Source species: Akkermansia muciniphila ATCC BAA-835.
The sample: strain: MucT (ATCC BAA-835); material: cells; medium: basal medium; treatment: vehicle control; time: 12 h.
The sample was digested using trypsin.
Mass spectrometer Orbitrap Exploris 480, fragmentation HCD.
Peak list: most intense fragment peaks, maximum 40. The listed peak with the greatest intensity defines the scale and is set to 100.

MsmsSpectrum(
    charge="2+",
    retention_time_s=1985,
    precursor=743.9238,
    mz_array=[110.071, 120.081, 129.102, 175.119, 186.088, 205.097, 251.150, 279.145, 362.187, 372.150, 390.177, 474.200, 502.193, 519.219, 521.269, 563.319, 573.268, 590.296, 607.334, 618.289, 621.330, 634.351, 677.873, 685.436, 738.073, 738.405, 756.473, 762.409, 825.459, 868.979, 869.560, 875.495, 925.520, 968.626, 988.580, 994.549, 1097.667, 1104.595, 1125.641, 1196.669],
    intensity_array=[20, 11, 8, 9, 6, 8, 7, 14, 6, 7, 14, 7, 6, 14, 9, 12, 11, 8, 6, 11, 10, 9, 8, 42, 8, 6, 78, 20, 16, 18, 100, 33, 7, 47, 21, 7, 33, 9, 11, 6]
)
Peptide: FGGQEVIAGNIIIR [very high, 99%]
Modifications: none
Formula: C67H111N19O19
Share of listed intensity explained: 58%
Backbone bonds with an ion: 7 of 13
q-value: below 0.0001
Neutral mass: 1485.833 Da
Residues the ladder does not order: F1-G2, G3-Q4, G9-I13
Peak annotations: 175.12 [y1 +R], 685.44 [y6], 756.47 [y7 +A], 869.56 [y8 +I], 968.63 [y9 +V], 1097.67 [y10 +E], 205.10 [b2 +FG], 390.18 [b4 +GQ], 519.22 [b5 +E], 618.29 [b6 +V], 502.19 [b5-NH3], 590.30 [a6], 186.09 [int. GQ], 372.15 [int. GGQE], 120.08 [imm(F)]
Looks chimeric with: KNHLSPGLWAHLIQLSGTTR, charge 3, m/z 743.75; its peaks: 521.27 [y5], 634.35 [y6], 762.41 [y7], 875.50 [y8], 988.58 [y9], 1104.60 [b10], 1125.64 [y10], 1196.67 [y11]